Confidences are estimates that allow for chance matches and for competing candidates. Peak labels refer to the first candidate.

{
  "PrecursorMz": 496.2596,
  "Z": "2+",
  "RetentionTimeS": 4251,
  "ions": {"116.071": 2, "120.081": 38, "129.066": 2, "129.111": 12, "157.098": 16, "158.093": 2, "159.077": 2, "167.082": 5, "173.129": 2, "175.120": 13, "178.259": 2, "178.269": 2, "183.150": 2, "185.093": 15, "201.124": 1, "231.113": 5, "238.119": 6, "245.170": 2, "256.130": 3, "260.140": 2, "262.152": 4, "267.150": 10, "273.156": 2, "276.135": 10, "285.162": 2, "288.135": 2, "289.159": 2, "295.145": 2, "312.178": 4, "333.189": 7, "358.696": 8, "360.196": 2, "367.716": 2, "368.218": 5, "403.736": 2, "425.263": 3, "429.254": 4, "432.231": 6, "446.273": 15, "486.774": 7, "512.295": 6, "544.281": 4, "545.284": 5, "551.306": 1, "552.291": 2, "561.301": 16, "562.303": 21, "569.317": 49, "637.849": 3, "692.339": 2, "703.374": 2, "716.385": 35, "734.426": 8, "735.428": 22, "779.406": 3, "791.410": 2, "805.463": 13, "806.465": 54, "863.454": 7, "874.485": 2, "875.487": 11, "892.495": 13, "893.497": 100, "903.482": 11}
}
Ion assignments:
- y1 +R, 175.120
- y2 +H, 312.178
- y3 +L, 425.263
- y4 +S, 512.295
- y5 +G, 569.317
- y5²⁺, 285.162
- y6 +F, 716.385
- y6²⁺, 358.696
- y7 +F, 863.454
- y7²⁺, 432.231
- b2 +GA, 129.066
- b3 +F, 276.135
- y1-NH3, 158.093
- y5-H2O, 551.306
- y5-NH3, 552.291
- imm F, 120.081
Rank 1: GAFFGSLHR, 99%
Mods: none; Chemical formula: C46H66N14O11; Calculated monoisotopic mass: 990.5035 Da; Error: +1.1 ppm; Intensity explained: 30%; Bond coverage: 7 of 8; Protein: Hypothetical conserved protein (RHE_CH01470, Q2KA63); Residues: 36-44; Species: Rhizobium etli; Precursor neutral mass: 990.505 Da

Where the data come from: The analysed material came from Rhizobium etli CFN 42. Experimental condition: strain: CFN42; material: free-living cells; setting: free-living culture; time: 6 h growth; medium: minimal medium with ammonium chloride and succinate. The peptides result from digestion with trypsin. Acquisition details: instrument LTQ, fragmentation HCD.